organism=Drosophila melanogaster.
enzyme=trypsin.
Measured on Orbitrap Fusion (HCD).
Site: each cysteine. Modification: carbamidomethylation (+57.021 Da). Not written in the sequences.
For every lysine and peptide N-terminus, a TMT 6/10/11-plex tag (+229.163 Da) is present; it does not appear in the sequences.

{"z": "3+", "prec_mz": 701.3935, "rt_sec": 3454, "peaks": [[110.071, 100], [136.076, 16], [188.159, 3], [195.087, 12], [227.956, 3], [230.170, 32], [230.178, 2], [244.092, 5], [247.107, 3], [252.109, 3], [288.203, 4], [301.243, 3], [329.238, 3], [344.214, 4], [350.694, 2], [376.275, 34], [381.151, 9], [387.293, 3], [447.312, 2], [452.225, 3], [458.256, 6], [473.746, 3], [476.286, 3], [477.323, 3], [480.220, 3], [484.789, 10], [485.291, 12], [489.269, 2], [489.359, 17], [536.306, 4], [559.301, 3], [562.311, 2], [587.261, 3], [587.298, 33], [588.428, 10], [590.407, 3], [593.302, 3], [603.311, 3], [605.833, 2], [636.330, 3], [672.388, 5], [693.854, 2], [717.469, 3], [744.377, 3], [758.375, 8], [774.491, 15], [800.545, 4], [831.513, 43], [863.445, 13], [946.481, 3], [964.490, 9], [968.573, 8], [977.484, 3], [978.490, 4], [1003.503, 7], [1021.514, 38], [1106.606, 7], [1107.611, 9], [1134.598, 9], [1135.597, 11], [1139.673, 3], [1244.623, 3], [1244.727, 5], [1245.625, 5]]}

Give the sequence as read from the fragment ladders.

Precursor m/z 701.3935 at 3+ works out to 2101.159 Da neutral mass.

y series, read from the C-terminus, beginning at water plus a proton (19.018):
y1 376.275: +357.257 = K(+229.16)
y2 489.359: +113.084 = L/I
y3 588.428: +99.069 = V
y4 717.469: +129.041 = E
y5 774.491: +57.022 = G
y6 831.513: +57.022 = G
y7 968.573: +137.060 = H
Whole peptide (MH+) minus the last y ion: 1133.59 = a gap of unknown composition

Here is the b series, read from the N-terminus and starting from a proton (1.007):
b1 344.214: +343.207 = N with the terminal +229.16
b2 458.256: +114.042 = N
b3 587.298: +129.042 = E
b5 863.445: +276.147 = perhaps L/I + Y (order unknown)
b6 964.490: +101.045 = T
b7 1021.514: +57.024 = G
b8 1134.598: +113.084 = L/I

Partial sequence: NNE<gap 276.147>TGLHGGEVLK. L is written for L/I.

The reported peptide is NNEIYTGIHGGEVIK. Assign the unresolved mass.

276.147: IY, 276.147 by calculation
The peptide's calculated mass is 2101.157 Da.

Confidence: 0.99
Fragment ions: y1 at 376.275 | y2 at 489.359 | y3 at 588.428 | y4 at 717.469 | y5 at 774.491 | y6 at 831.513 | y7 at 968.573 | y7++ at 484.789 | b1 at 344.214 | b2 at 458.256 | b3 at 587.298 | b5 at 863.445 | b6 at 964.490 | b7 at 1021.514 | b8 at 1134.598 | b9++ at 636.330 | b6-H2O at 946.481 | b7-H2O at 1003.503 | a3 at 559.301 | a8 at 1106.606 | internal-HG at 195.087 | internal-NE at 244.092 | internal-HGG at 252.109 | internal-HGGE at 381.151 | H immonium at 110.071 | Y immonium at 136.076 | tag ion at 230.170 | y7++ 13C at 485.291 | a8 13C at 1107.611 | b8 13C at 1135.597